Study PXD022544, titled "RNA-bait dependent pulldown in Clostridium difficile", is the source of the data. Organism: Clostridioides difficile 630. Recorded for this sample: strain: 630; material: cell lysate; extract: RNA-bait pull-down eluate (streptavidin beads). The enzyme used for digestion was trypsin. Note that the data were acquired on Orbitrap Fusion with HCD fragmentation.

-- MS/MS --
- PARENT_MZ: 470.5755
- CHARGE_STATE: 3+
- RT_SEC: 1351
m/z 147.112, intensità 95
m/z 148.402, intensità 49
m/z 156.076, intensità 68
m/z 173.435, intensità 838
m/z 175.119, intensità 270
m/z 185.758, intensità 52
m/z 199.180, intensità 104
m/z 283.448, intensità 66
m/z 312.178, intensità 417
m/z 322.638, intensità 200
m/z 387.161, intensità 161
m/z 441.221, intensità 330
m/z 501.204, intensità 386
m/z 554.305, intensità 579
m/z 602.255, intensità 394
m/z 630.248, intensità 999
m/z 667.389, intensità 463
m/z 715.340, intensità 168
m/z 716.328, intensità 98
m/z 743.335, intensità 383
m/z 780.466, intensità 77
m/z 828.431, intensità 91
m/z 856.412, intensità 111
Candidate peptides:
* RDDNELLLEHR	near certain, 99%
Elemental formula: C58H96N20O21 | Precursor mass error: -0.9 ppm | Share of listed intensity explained: 74% | Protein match: Helicase loader ATPase, dnaI (dnaI, Q181Q5) | Neutral mass: 1408.705 Da
Identified fragments: y(1) +R = 175.119 | y(2) +H = 312.178 | y(3) +E = 441.221 | y(4) +L = 554.305 | y(5) +L = 667.389 | y(6) +L = 780.466 | b(3) +RDD = 387.161 | b(4) +N = 501.204 | b(5) +E = 630.248 | b(6) +L = 743.335 | b(7) +L = 856.412 | a(5) = 602.255 | a(6) = 715.340